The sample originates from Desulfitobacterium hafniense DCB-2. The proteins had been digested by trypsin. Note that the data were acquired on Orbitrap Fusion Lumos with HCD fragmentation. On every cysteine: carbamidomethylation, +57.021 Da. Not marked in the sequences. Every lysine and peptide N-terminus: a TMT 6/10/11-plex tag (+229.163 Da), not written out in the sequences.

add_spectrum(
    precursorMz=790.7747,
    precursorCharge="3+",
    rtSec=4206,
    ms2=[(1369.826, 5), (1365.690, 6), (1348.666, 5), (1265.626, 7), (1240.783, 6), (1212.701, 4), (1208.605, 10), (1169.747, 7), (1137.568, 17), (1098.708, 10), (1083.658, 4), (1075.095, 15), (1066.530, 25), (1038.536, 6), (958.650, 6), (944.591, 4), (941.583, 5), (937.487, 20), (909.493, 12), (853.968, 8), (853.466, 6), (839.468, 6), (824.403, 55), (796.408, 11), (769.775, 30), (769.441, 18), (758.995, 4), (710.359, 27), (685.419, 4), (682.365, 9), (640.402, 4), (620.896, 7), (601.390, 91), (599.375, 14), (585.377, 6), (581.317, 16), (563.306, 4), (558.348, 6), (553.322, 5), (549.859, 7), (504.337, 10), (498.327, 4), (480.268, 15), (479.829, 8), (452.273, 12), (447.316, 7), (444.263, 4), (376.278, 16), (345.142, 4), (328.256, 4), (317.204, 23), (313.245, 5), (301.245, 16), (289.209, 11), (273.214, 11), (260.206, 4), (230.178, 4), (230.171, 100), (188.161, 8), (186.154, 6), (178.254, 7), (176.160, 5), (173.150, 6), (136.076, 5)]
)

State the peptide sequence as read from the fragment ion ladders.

At charge 3+, a precursor m/z of 790.7747 gives a neutral mass of 2369.302 Da.

In the y series, reading runs from the C-terminus and begins at water plus a proton (19.018):
y1 376.278: +357.260 = K(+229.16)
y2 447.316: +71.038 = A
y3 504.337: +57.021 = G
y4 601.390: +97.053 = P
y5 958.650: +357.260 = K(+229.16)
From: last y ion; to: whole peptide (MH+); difference: 1411.66 = a stretch that the mass alone does not identify

b ions: N-terminus first, starting mass one proton (1.007):
b1 317.204: +316.197 = S with the terminal +229.16
b2 480.268: +163.064 = Y
b3 581.317: +101.049 = T
b4 710.359: +129.042 = E
b5 824.403: +114.044 = N
b6 937.487: +113.084 = L/I
b7 1066.530: +129.043 = E
b8 1137.568: +71.038 = A
b9 1208.605: +71.037 = A
b10 1265.626: +57.021 = G

Joining the ladders at b 1265.626 and y 958.650: 147.04 = M(+15.99)

The peptide that matches is SYTENIEAAGM(ox)KPGAK, with a calculated mass of 2369.287 Da. Telling L from I takes more than these masses.

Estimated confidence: near certain
Assigned peaks: 136.08 (immonium Y); 230.17 (cleaved tag); 289.21 (a1); 317.20 (b1); 345.14 (TEN internal); 376.28 (y1); 447.32 (y2); 452.27 (a2); 479.83 (y5²⁺); 480.27 (b2); 504.34 (y3); 553.32 (a3); 563.31 (b3-H2O); 581.32 (b3); 601.39 (y4); 682.37 (a4); 710.36 (b4); 769.44 (precursor-CH4SO³⁺); 769.78 (precursor-CH4SO³⁺+i); 796.41 (a5); 824.40 (b5); 909.49 (a6); 937.49 (b6); 958.65 (y5); 1038.54 (a7); 1066.53 (b7); 1098.71 (y7-CH4SO); 1137.57 (b8); 1169.75 (y8-CH4SO); 1208.61 (b9); 1240.78 (y9-CH4SO); 1265.63 (b10); 1348.67 (b11-CH4SO); 1369.83 (y10-CH4SO)